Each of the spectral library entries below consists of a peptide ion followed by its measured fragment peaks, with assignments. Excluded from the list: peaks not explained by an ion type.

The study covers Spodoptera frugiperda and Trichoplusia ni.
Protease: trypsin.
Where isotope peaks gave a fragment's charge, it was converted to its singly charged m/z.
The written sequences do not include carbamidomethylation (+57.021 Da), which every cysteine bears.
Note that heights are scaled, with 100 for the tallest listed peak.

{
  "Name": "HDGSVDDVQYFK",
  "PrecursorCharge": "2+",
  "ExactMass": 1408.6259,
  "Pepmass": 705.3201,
  "peakList": [[953.392, 16, "b9"], [825.336, 10, "b8"], [726.268, 21, "b7"], [457.244, 12, "y3"], [391.196, 14, "y6-H2O 2+"], [294.181, 23, "y2"], [253.093, 44, "b2"], [244.129, 10, "GSV internal"], [226.118, 38, "GSV-H2O internal"], [147.113, 59, "y1"], [136.076, 45, "imm Y"], [130.086, 29, "y1-NH3"], [129.102, 46, "y1-H2O"], [120.081, 27, "imm F"], [110.071, 100, "imm H"]]
}
Conf.: almost certain

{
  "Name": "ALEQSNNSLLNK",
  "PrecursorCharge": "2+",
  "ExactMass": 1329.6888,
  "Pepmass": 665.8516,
  "peakList": [[1129.556, 4, "y10-NH3"], [1128.567, 2, "y10-H2O"], [1017.532, 9, "y9"], [1000.508, 12, "y9-NH3"], [999.523, 8, "y9-H2O"], [889.474, 28, "y8"], [872.450, 5, "y8-NH3"], [802.443, 9, "y7"], [785.416, 3, "y7-NH3"], [688.399, 8, "y6"], [574.356, 11, "y5"], [487.324, 9, "y4"], [403.158, 3, "SNNS internal"], [374.240, 24, "y3"], [357.213, 3, "y3-NH3"], [316.125, 3, "SNN internal"], [314.168, 10, "b3"], [261.156, 40, "y2"], [258.108, 8, "EQ internal"], [244.129, 9, "y2-NH3"], [243.135, 6, "LE internal"], [240.098, 22, "EQ-H2O internal"], [229.094, 3, "NN internal"], [228.134, 4, "LN internal"], [216.098, 2, "QS internal"], [215.139, 5, "LE-CO internal"], [202.082, 5, "SN internal"], [201.123, 3, "SL internal"], [185.129, 56, "b2"], [173.129, 2, "SL-CO internal"], [157.134, 100, "a2"], [147.113, 18, "y1"], [130.086, 9, "y1-NH3"], [129.102, 27, "y1-H2O"]]
}
Conf.: almost certain

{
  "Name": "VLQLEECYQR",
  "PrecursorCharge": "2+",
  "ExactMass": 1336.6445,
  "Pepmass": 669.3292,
  "peakList": [[1238.587, 6, "y9"], [1125.499, 47, "y8"], [1108.475, 34, "y8-NH3"], [1107.488, 56, "y8-H2O"], [997.440, 100, "y7"], [980.412, 4, "y7-NH3"], [884.355, 85, "y6"], [866.341, 13, "y6-H2O"], [755.312, 56, "y5"], [738.289, 5, "y5-NH3"], [737.303, 6, "y5-H2O"], [626.271, 40, "y4"], [609.244, 6, "y4-NH3"], [466.240, 19, "y3"], [371.193, 6, "QLE internal"], [341.219, 34, "b3"], [303.177, 16, "y2"], [286.151, 11, "y2-NH3"], [259.092, 7, "EE internal"], [243.134, 5, "LE internal"], [242.150, 34, "LQ internal"], [241.081, 5, "EE-H2O internal"], [225.123, 15, "LE-H2O internal"], [214.154, 19, "LQ-CO internal"], [213.160, 42, "b2"], [185.165, 99, "a2"], [175.119, 54, "y1"], [158.092, 7, "y1-NH3"], [136.076, 17, "imm Y"], [133.043, 5, "imm C(cam)"]]
}
Conf.: almost certain

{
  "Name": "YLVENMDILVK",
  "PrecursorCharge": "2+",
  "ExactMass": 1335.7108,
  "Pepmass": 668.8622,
  "peakList": [[1060.571, 14, "y9"], [961.502, 15, "y8"], [832.462, 10, "y7"], [587.376, 4, "y5"], [490.160, 5, "ENMD internal"], [474.201, 7, "VENM internal"], [472.349, 8, "y4"], [361.117, 7, "NMD internal"], [359.265, 10, "y3"], [343.162, 4, "VEN internal"], [342.203, 5, "LVE internal"], [277.154, 50, "b2"], [249.160, 77, "a2"], [246.181, 8, "y2"], [246.091, 5, "NM internal"], [244.093, 3, "EN internal"], [229.118, 11, "VE internal"], [227.175, 3, "IL internal"], [213.160, 4, "LV internal"], [201.123, 40, "VE-CO internal"], [185.165, 9, "LV-CO internal"], [147.113, 21, "y1"], [136.076, 100, "imm Y"], [130.086, 9, "y1-NH3"], [129.102, 13, "y1-H2O"]]
}
Conf.: almost certain

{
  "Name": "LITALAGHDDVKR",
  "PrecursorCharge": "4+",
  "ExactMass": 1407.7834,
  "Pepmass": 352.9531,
  "peakList": [[1081.574, 13, "y10"], [1010.537, 37, "y9"], [897.453, 100, "y8"], [879.441, 6, "y8-H2O"], [826.416, 85, "y7"], [769.395, 74, "y6"], [751.379, 4, "y6-H2O"], [632.336, 53, "y5"], [615.312, 4, "y5-NH3"], [517.309, 20, "y4"], [425.142, 6, "GHDD internal"], [402.282, 20, "y3"], [381.151, 4, "AGHD internal"], [368.120, 6, "HDD internal"], [303.214, 20, "y2"], [286.176, 7, "ITA internal"], [266.124, 8, "AGH internal"], [253.093, 5, "HD internal"], [227.175, 10, "b2"], [215.139, 4, "IT internal"], [201.645, 20, "y3 2+"], [199.180, 61, "a2"], [197.128, 6, "IT-H2O internal"], [195.088, 16, "GH internal"], [187.144, 8, "IT-CO internal"], [185.128, 15, "AL internal"], [175.119, 57, "y1"], [173.092, 31, "TA internal"], [167.093, 9, "GH-CO internal"], [158.092, 7, "y1-NH3"], [157.134, 29, "AL-CO internal"], [145.097, 71, "TA-CO internal"], [112.087, 4, "imm R-NH3"], [110.072, 32, "imm H"]]
}
Conf.: almost certain